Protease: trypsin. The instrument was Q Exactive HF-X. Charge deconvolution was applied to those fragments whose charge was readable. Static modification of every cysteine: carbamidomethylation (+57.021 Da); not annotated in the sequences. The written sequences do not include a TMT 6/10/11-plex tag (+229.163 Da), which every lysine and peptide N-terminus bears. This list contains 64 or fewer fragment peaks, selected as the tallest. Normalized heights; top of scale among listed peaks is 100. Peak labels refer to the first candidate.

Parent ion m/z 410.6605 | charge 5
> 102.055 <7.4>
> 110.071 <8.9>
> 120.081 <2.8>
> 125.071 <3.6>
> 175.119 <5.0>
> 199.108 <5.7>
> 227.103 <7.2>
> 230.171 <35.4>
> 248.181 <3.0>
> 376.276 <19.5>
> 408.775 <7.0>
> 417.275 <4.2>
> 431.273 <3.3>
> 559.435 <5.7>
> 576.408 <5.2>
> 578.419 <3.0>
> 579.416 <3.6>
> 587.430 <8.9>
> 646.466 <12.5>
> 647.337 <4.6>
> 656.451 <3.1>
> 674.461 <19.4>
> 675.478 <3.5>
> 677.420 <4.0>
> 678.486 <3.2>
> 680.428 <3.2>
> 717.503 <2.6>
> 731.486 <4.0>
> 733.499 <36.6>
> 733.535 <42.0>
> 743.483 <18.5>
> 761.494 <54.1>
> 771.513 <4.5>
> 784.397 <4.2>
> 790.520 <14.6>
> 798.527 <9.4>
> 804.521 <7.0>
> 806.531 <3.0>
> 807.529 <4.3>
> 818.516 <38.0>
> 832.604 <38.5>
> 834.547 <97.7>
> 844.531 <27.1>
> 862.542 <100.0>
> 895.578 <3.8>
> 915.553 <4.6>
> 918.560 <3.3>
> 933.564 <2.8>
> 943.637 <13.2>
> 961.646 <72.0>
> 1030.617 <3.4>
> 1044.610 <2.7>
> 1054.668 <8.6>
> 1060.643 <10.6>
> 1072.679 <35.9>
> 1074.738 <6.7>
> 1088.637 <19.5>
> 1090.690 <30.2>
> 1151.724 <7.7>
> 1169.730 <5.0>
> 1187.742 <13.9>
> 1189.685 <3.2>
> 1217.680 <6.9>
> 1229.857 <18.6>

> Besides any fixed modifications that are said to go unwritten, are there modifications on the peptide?
The answer is no.

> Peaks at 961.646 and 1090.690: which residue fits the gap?
A gap of 129.044 fits glutamate (E), residue mass 129.043.

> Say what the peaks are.
y1 376.276; y2 733.535; y3 832.604; y4 961.646; y5 1090.690; y6 1187.742; b1 587.430; b2 674.461; b3 761.494; b4 862.542; b6 1088.637; b7 1217.680; y4-H2O 943.637; y5-H2O 1072.679; y6-H2O 1169.730; b2-H2O 656.451; b3-H2O 743.483; b4-H2O 844.531; a1 559.435; a2 646.466; a3 733.499; a4 834.547; a6 1060.643; a7 1189.685; int. TP 199.108; int. PE 227.103; imm. E 102.055; cleaved tag 230.171

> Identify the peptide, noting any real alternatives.
KSSTPEEVKK
Estimated confidence: very strong, 99%